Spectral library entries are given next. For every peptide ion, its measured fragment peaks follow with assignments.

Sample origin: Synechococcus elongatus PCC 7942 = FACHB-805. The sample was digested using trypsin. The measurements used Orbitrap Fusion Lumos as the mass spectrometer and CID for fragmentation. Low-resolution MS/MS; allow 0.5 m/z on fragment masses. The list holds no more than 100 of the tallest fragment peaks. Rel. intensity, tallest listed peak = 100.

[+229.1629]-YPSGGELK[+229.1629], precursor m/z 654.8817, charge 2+
    229.2	2
    230.1	26
    231.2	2
    364.2	1
    365.2	22 a1
    366.3	6
    376.3	10 y1
    377.4	1 y1 isotope
    392.3	4
    393.2	51 b1
    394.2	10 b1 isotope
    458.9	5 y7++
    472.3	1
    489.4	12 y2
    490.5	3
    577.3	4 b3
    632.9	1
    634.4	1 b4
    646.0	7 parent-H2O++
    675.6	2 y4
    732.5	5 y5
    733.5	2 y5 isotope
    761.4	1
    792.5	1
    819.5	6 y6
    820.4	10 b6
    821.4	4 b6 isotope
    880.6	1
    898.6	3 y7-H2O
    915.5	6 b7-H2O
    916.5	100 y7
    917.5	36 y7 isotope
    918.6	8
    933.6	3 b7
    934.5	1 b7 isotope
    951.5	1
    1079.6	6
    1080.6	3
    1133.7	1
    1134.7	1
    1151.6	13
    1152.6	14
    1153.7	10
    1154.7	7
    1155.7	2
Estimated confidence: near certain, 99%

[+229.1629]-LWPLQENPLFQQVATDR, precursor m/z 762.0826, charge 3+
    376.3	23
    377.3	19
    391.2	24 y3
    462.2	39 y4
    498.7	9
    529.4	26 b2
    530.4	9 b2 isotope
    543.3	10 y5-H2O
    546.4	18
    547.4	44
    548.5	8
    555.8	9
    556.4	11
    561.3	30 y5
    579.6	11
    588.0	48 y10++
    589.1	11
    604.5	48 b8++
    605.4	10
    606.6	10
    614.2	9
    615.4	8
    639.9	8
    644.6	15
    647.3	10
    648.4	19
    650.4	9
    652.6	22
    661.0	52 b9++
    671.6	10
    674.0	9
    675.9	9
    677.0	10
    682.4	14
    688.2	10
    689.3	27 y6
    690.3	11 y6 isotope
    699.5	11
    702.3	8
    703.1	10
    704.2	20
    705.1	9
    707.3	9
    708.5	11
    709.6	11 y12++
    714.5	14
    715.7	12
    716.7	12
    717.6	21
    718.6	8
    723.5	11
    724.6	12
    725.6	16
    726.4	29
    727.4	16
    728.6	9
    729.6	12
    731.1	12
    733.2	11
    734.3	20
    735.1	31
    738.7	8
    739.5	25 b4
    740.5	18
    743.5	72
    744.4	78
    745.3	43
    746.5	21
    747.4	16
    748.7	11
    749.9	11
    750.8	38
    751.6	23
    752.7	19
    753.5	10
    817.5	36 y7
    818.5	12 y7 isotope
    852.1	9
    862.7	23 b12++
    863.6	16
    867.6	18 b5
    903.4	11
    912.2	100 b13++
    913.0	30
    920.7	9
    934.1	10
    947.7	36 b14++
    948.6	19
    950.8	9
    964.6	37 y8
    965.5	19 y8 isotope
    989.4	10
    990.3	9
    996.6	12 b6
    997.8	10 b6 isotope
    998.8	10
    1110.6	35 b7
    1111.7	19 b7 isotope
    1174.7	21 y10
    1175.7	11 y10 isotope
Estimated confidence: near certain, 99%

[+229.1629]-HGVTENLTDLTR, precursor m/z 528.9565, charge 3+
    231.1	3
    248.3	5
    262.2	4
    276.1	5 y2
    287.3	5
    292.1	6
    296.1	3
    303.6	7
    304.4	4
    312.8	8 b4++
    345.3	3
    367.3	5 b1
    368.5	20
    369.4	4
    376.3	19
    377.4	29 b5++
    389.2	8 y3
    400.3	3
    406.9	11
    407.9	3
    411.7	3
    412.4	3
    414.3	3
    415.6	9
    416.6	4
    420.4	4
    424.3	8 b2
    425.6	13
    430.4	6
    434.3	71 b6++
    435.2	3
    457.4	3
    458.4	3
    462.4	3
    463.3	25
    464.3	5
    468.5	4
    476.7	9
    477.4	5
    481.6	7
    482.3	5
    483.4	3
    490.9	83 b7++
    492.0	6
    493.1	3
    495.4	8 a3
    496.5	6
    497.4	32
    500.3	4
    501.4	8
    504.3	31 y4
    505.4	10 y4 isotope
    506.4	5
    507.4	4
    508.7	10
    510.4	10
    511.3	13
    513.3	3
    514.2	8
    515.1	3
    516.3	6
    517.3	64
    518.5	8
    519.5	11
    520.3	3
    522.3	7
    523.3	14 b3
    532.6	4
    541.3	7
    542.2	3
    561.4	7
    573.3	10
    574.4	4
    590.2	6
    591.3	20
    592.4	4
    595.8	6
    596.5	8
    599.0	12 b9++
    605.2	100 y5
    606.3	14
    624.4	6 b4
    655.5	5
    699.4	5
    700.4	5
    706.1	6
    717.4	5
    718.4	15 y6
    719.4	5 y6 isotope
    737.6	3
    753.5	7 b5
    754.5	6
    814.4	4
    815.5	5
    830.5	26
    831.5	9
    832.5	16 y7
    833.5	6 y7 isotope
    961.6	3
    993.5	5
Estimated confidence: near certain, 99%

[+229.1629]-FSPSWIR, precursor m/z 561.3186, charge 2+
    175.0	30 y1
    176.2	4
    188.2	4
    230.1	32
    231.0	4
    271.1	17 y2-NH3
    272.2	3
    288.2	3 y2
    349.2	14 a1
    375.2	3
    376.3	36
    377.3	54 b1
    378.2	10 b1 isotope
    395.4	3
    403.6	5
    404.7	3
    405.4	4
    408.9	11
    417.7	4
    420.4	4
    436.3	5 a2
    440.3	4
    442.6	3
    448.4	4
    457.3	10 y3-NH3
    458.4	3 y3-NH3 isotope
    463.7	7
    464.3	32 b2
    465.3	13 b2 isotope
    474.3	7 y3
    482.6	4
    504.4	9
    505.4	10
    517.7	3
    531.4	3
    532.3	4
    538.7	12
    539.7	33
    540.6	14
    542.6	6
    543.5	12
    544.4	11
    545.7	7
    546.5	34
    547.5	6
    552.5	70 parent-H2O++
    553.4	12
    571.6	3
    588.8	6
    589.5	5
    597.4	5
    603.4	6
    630.3	16 b4-H2O
    631.4	7 b4-H2O isotope
    641.3	4 y5-NH3
    647.4	3
    648.4	48 b4
    649.5	17 b4 isotope
    658.4	29 y5
    659.4	12 y5 isotope
    686.3	3
    727.5	4
    740.8	3
    744.8	4
    745.4	61 y6
    746.5	25 y6 isotope
    747.5	5
    754.4	8
    755.6	4
    760.5	3
    762.6	3
    792.4	3
    804.6	3
    806.5	18
    807.5	8
    816.4	13 b5-H2O
    817.5	4 b5-H2O isotope
    818.6	6
    819.5	3
    833.7	10
    834.4	100 b5
    835.5	44 b5 isotope
    836.6	10
    875.5	3
    892.5	30
    893.5	14
    894.6	4
    919.7	10
    920.7	3
    929.3	4
    946.5	8
    947.5	72 b6
    948.5	36 b6 isotope
    949.6	12
    964.5	65
    965.5	73
    966.6	64
    967.6	45
    968.7	16
    969.6	3
Estimated confidence: near certain, 98%